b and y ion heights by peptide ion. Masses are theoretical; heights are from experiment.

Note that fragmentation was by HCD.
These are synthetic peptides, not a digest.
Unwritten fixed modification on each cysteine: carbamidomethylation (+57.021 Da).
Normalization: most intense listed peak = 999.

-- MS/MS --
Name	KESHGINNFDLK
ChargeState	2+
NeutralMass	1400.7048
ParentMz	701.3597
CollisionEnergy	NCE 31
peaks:
[147.113,535] (y1)
[258.145,316] (b2)
[260.197,999] (y2)
[345.177,83] (b3)
[375.224,164] (y3)
[440.717,67] (b8++)
[482.236,368] (b4)
[514.251,70] (b9++)
[529.275,208] (y9++)
[539.257,87] (b5)
[571.765,431] (b10++)
[572.791,380] (y10++)
[628.307,282] (b11++)
[636.335,131] (y5)
[637.312,205] (y11++)
[652.341,175] (b6)
[750.378,245] (y6)
[766.384,66] (b7)
[863.462,117] (y7)
[880.427,89] (b8)
[920.484,591] (y8)
[1027.496,98] (b9)
[1057.542,191] (y9)
[1144.575,244] (y10)
[1255.607,250] (b11)
[1273.617,149] (y11)

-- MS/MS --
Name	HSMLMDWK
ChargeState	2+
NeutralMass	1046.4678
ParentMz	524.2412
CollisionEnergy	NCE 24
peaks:
[147.113,123] (y1)
[225.098,204] (b2)
[333.192,999] (y2)
[356.139,18] (b3)
[448.219,21] (y3)
[469.223,41] (b4)
[579.260,17] (y4)
[600.263,19] (b5)
[692.344,38] (y5)
[715.290,850] (b6)
[823.384,198] (y6)
[901.370,86] (b7)
[910.416,338] (y7)

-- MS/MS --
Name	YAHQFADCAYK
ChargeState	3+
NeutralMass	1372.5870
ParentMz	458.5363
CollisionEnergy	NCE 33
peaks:
[147.113,756] (y1)
[186.587,12] (b3++)
[235.108,100] (b2)
[250.616,103] (b4++)
[271.126,84] (y4++)
[310.176,526] (y2)
[324.150,64] (b5++)
[328.639,28] (y5++)
[359.669,31] (b6++)
[372.167,669] (b3)
[381.213,568] (y3)
[417.182,75] (b7++)
[437.692,19] (y7++)
[500.225,502] (b4)
[541.244,856] (y4)
[570.251,219] (y9++)
[605.769,140] (y10++)
[647.294,370] (b5)
[656.271,999] (y5)
[718.331,85] (b6)
[727.308,452] (y6)
[833.358,69] (b7)
[874.376,233] (y7)
[993.388,29] (b8)
[1002.435,179] (y8)
[1064.425,20] (b9)

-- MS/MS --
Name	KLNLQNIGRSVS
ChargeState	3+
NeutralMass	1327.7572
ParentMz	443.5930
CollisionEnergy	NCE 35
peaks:
[106.050,209] (y1)
[242.186,39] (b2)
[299.190,13] (b5++)
[309.682,17] (y6++)
[356.229,136] (b3)
[448.251,39] (y4)
[469.313,139] (b4)
[505.273,999] (y5)
[519.314,35] (b9++)
[562.830,24] (b10++)
[597.372,88] (b5)
[618.357,150] (y6)
[711.415,130] (b6)
[732.400,210] (y7)

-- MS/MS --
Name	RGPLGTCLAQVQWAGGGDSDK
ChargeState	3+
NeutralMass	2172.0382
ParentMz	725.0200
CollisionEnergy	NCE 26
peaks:
[147.113,136] (y1)
[349.172,119] (y3)
[371.687,72] (b7++)
[428.229,156] (b8++)
[446.693,73] (y9++)
[463.747,406] (b9++)
[481.288,60] (b5)
[510.723,53] (y10++)
[521.220,82] (y5)
[527.777,317] (b10++)
[560.257,62] (y11++)
[577.311,314] (b11++)
[578.242,184] (y6)
[582.336,79] (b6)
[635.263,985] (y7)
[641.340,112] (b12++)
[706.300,999] (y8)
[716.347,122] (y14++)
[734.380,270] (b13++)
[742.366,260] (b7)
[769.898,65] (b14++)
[855.431,373] (b17++)
[855.451,373] (b8)
[892.380,978] (y9)
[926.488,444] (b9)
[1013.974,50] (b20++)
[1020.438,499] (y10)
[1054.546,687] (b10)
[1119.506,308] (y11)
[1153.615,200] (b11)
[1247.565,77] (y12)
[1281.673,290] (b12)
[1318.602,70] (y13)

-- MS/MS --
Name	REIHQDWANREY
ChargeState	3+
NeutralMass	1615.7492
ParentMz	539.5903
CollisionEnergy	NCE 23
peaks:
[182.081,84] (y1)
[268.651,142] (b4++)
[286.151,60] (b2)
[311.124,7] (y2)
[332.680,517] (b5++)
[390.193,999] (b6++)
[399.235,58] (b3)
[419.696,45] (y6++)
[467.225,30] (y3)
[477.209,10] (y7++)
[483.233,268] (b7++)
[518.752,166] (b8++)
[536.294,438] (b4)
[541.239,187] (y8++)
[575.773,28] (b9++)
[581.268,150] (y4)
[609.768,30] (y9++)
[652.305,257] (y5)
[653.824,10] (b10++)
[664.353,18] (b5)
[666.310,35] (y10++)
[718.345,44] (b11++)
[779.379,69] (b6)
[838.384,227] (y6)
[953.411,188] (y7)
[1081.470,46] (y8)

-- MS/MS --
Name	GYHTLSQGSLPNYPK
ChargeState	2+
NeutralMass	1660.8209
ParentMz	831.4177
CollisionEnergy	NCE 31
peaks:
[147.113,117] (y1)
[244.166,766] (y2)
[358.151,608] (b3)
[407.229,193] (y3)
[459.199,420] (b4)
[572.283,110] (b5)
[618.325,999] (y5)
[659.315,88] (b6)
[721.375,274] (y13++)
[787.373,87] (b7)
[818.441,54] (y7)
[844.395,61] (b8)
[875.462,257] (y8)
[931.427,115] (b9)
[1003.521,106] (y9)
[1044.511,168] (b10)
[1090.553,481] (y10)
[1203.637,335] (y11)
[1255.607,65] (b12)
[1304.684,373] (y12)
[1418.670,128] (b13)

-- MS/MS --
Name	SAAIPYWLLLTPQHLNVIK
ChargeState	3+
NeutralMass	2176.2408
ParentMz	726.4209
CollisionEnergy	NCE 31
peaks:
[147.113,38] (y1)
[159.076,422] (b2)
[230.114,999] (b3)
[260.197,48] (y2)
[343.198,98] (b4)
[359.265,13] (y3)
[426.259,5] (y7++)
[440.250,7] (b5)
[473.308,39] (y4)
[474.785,57] (y8++)
[525.309,36] (y9++)
[581.851,12] (y10++)
[586.392,40] (y5)
[638.393,33] (y11++)
[694.935,32] (y12++)
[723.451,53] (y6)
[787.974,80] (y13++)
[789.393,6] (b7)
[851.510,13] (y7)
[869.506,56] (y14++)
[902.477,5] (b8)
[918.033,189] (y15++)
[948.562,417] (y8)
[974.575,17] (y16++)
[1010.093,6] (y17++)
[1049.610,290] (y9)
[1162.694,208] (y10)
[1275.778,142] (y11)
[1388.862,73] (y12)
[1574.942,24] (y13)

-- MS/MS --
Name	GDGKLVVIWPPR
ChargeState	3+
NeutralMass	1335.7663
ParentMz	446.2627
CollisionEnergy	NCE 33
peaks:
[175.119,430] (y1)
[185.116,91] (y3++)
[272.172,194] (y2)
[278.156,21] (y4++)
[358.172,32] (b4)
[369.224,999] (y3)
[391.742,23] (b8++)
[471.256,128] (b5)
[555.304,599] (y4)
[668.388,143] (y5)
[669.393,446] (b7)
[782.477,137] (b8)

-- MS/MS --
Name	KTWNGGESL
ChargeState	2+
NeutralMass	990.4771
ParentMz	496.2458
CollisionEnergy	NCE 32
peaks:
[132.102,895] (y1)
[219.134,999] (y2)
[230.150,77] (b2)
[322.661,37] (b6++)
[348.177,21] (y3)
[416.229,88] (b3)
[462.219,20] (y5)
[530.272,68] (b4)
[587.294,68] (b5)
[644.315,175] (b6)
[773.358,567] (b7)
[860.390,373] (b8)

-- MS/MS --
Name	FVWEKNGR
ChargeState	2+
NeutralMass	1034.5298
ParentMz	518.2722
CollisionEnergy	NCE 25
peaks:
[175.119,44] (y1)
[247.144,184] (b2)
[346.183,47] (y3)
[395.204,999] (y6++)
[433.223,33] (b3)
[444.738,184] (y7++)
[474.278,162] (y4)
[603.321,255] (y5)
[789.400,706] (y6)
[888.469,24] (y7)

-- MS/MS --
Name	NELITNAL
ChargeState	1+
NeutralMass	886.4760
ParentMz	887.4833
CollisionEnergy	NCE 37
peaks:
[132.102,9] (y1)
[203.139,29] (y2)
[244.093,999] (b2)
[317.182,5] (y3)
[357.177,744] (b3)
[470.261,16] (b4)
[571.309,7] (b5)
[756.389,5] (b7)

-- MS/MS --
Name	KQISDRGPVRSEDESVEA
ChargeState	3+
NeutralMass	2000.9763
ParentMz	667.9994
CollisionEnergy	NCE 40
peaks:
[219.098,80] (y2)
[257.161,109] (b2)
[569.328,68] (b10++)
[572.304,192] (b5)
[677.365,156] (b12++)
[715.847,165] (y13++)
[734.879,999] (b13++)
[773.361,136] (y14++)
[785.426,202] (b7)
[799.400,567] (b14++)
[816.877,155] (y15++)
[842.916,705] (b15++)
[873.419,157] (y16++)
[892.450,146] (b16++)
[956.972,94] (b17++)

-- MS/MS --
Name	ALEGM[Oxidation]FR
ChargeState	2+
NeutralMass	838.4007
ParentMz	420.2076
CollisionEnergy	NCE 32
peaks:
[175.119,131] (y1)
[185.128,383] (b2)
[314.171,6] (b3)
[322.187,96] (y2)
[384.689,13] (y6++)
[469.223,22] (y3)
[526.244,564] (y4)
[655.287,999] (y5)
[768.371,33] (y6)